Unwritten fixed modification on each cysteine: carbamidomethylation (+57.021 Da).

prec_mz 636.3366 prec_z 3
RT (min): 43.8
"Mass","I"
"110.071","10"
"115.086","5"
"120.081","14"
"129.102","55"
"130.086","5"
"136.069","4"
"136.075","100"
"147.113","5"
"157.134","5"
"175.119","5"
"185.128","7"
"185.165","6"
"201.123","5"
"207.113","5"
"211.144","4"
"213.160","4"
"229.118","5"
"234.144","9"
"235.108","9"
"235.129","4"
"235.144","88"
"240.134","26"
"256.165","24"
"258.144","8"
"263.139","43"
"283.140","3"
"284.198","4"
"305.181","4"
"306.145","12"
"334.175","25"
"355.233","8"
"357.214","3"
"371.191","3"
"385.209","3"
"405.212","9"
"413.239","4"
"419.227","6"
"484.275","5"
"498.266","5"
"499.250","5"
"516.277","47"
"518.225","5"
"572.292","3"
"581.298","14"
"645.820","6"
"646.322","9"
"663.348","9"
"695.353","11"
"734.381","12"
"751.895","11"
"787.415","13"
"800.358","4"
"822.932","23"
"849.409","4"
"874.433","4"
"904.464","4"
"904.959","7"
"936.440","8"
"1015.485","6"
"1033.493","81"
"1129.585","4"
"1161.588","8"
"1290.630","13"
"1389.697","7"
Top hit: VYAAIVEKPSDAFPNASK (confidence 99%)
Molecular formula: C87H135N21O27
Mass error: +2.3 ppm
Share of listed intensity explained: 94%
Observed mass: 1905.988 Da
Order not fixed by the main ion series: none
Peak assignments: 147.113: y1, 234.144: y2, 305.181: y3, 419.227: y4, 516.277: y5, 663.348: y6, 734.381: y7, 849.409: y8, 936.440: y9, 1033.493: y10, 1161.588: y11, 581.298: y11^2, 1290.630: y12, 645.820: y12^2, 1389.697: y13, 695.353: y13^2, 751.895: y14^2, 787.415: y15^2, 822.932: y16^2, 904.464: y17^2, 263.139: b2, 334.175: b3, 405.212: b4, 129.102: y1-H2O, 130.086: y1-NH3, 498.266: y5-H2O, 499.250: y5-NH3, 646.322: y6-NH3, 1015.485: y10-H2O, 572.292: y11-H2O^2, 235.144: a2, 157.134: internal-AI-CO, 185.128: internal-AI, 185.165: internal-IV-CO, 201.123: internal-VE-CO, 207.113: internal-YA-CO, 213.160: internal-IV, 229.118: internal-VE, 235.108: internal-YA, 240.134: internal-EK-H2O, 256.165: internal-AAI, 258.144: internal-EK, 283.140: internal-PNA, 284.198: internal-AIV, 306.145: internal-YAA, 355.233: internal-AAIV, 357.214: internal-VEK, 413.239: internal-AIVE, 518.225: internal-PSDAF, 120.081: imm(F), 136.075: imm(Y), 904.959: y17^2 isotope

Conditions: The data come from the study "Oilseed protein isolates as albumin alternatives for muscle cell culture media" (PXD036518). Recorded for this sample: organism: Brassica napus; material: rapeseed protein isolate; extract: alkaline extraction, acid precipitation, soluble at pH 7.2, ultrafiltration 3 kDa. Enzyme: trypsin. Spectra were acquired by HCD fragmentation; the instrument was Orbitrap Exploris 480.